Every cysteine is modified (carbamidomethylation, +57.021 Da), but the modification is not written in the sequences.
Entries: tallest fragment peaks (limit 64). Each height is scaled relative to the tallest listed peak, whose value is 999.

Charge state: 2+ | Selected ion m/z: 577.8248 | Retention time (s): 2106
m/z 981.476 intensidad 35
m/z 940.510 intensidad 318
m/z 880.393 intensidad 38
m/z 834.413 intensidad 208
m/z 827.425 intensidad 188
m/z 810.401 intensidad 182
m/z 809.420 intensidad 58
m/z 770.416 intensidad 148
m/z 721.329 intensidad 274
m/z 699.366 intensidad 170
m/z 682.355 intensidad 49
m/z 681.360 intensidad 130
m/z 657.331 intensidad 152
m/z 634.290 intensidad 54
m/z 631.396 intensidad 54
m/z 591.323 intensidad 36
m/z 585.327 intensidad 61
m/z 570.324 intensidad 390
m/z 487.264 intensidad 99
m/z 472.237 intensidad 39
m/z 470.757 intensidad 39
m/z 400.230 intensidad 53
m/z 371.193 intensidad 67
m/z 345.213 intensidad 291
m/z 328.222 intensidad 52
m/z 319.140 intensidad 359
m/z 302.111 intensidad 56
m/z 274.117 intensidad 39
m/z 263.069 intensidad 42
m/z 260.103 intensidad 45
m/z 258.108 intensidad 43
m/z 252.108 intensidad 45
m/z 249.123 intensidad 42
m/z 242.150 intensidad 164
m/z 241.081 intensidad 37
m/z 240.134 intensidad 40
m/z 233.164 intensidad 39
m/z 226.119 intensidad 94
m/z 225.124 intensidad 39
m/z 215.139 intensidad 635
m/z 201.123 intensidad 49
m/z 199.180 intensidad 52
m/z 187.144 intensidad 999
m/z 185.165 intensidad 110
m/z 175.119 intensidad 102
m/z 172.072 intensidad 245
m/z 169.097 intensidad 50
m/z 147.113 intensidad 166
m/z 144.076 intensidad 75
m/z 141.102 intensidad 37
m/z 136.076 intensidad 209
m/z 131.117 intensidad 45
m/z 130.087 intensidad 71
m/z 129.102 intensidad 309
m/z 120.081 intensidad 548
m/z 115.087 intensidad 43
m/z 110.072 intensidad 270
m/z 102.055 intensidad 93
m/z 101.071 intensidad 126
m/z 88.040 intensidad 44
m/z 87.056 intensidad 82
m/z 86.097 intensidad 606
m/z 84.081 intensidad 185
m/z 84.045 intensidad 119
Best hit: TLLQEPQPTK
Assignment confidence: almost certain
PTMs: none
Formula: C51H87N13O17
Precursor mass error: +0.7 ppm
Intensity explained: 58%
Backbone bonds with an ion: 6 of 9
Taxon: Nasonia vitripennis
Identified fragments: a2 (187.144) | b2 (215.139) | imm(L/I) (86.097) | y5 (570.324) | y8 (940.510) | y1-H2O (129.102) | y3 (345.213) | y7 (827.425) | imm(K-NH3) (84.081) | y7-NH3 (810.401) | y6 (699.366) | y1 (147.113) | int(LQ) (242.150) | y6-H2O (681.360) | imm(Q) (101.071) | imm(E-H2O) (84.045) | int(PQ) (226.119) | imm(E) (102.055) | y1-NH3 (130.087) | int(LQE) (371.193) | b5 (585.327) | y7-H2O (809.420) | b3 (328.222) | int(QE) (258.108) | y8(2+) (470.757)
Likely co-fragmented peptide: NGFLSM[+15.9949]SPQR, charge 2, m/z 576.78; its peaks: b2 (172.072) | y1 (175.119) | b3 (319.140) | y3 (400.230) | y4 (487.264) | y6 (721.329) | y7 (834.413) | y8 (981.476)

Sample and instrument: The specimen is from Nasonia vitripennis. Digestion: trypsin. Data acquired on Q Exactive HF.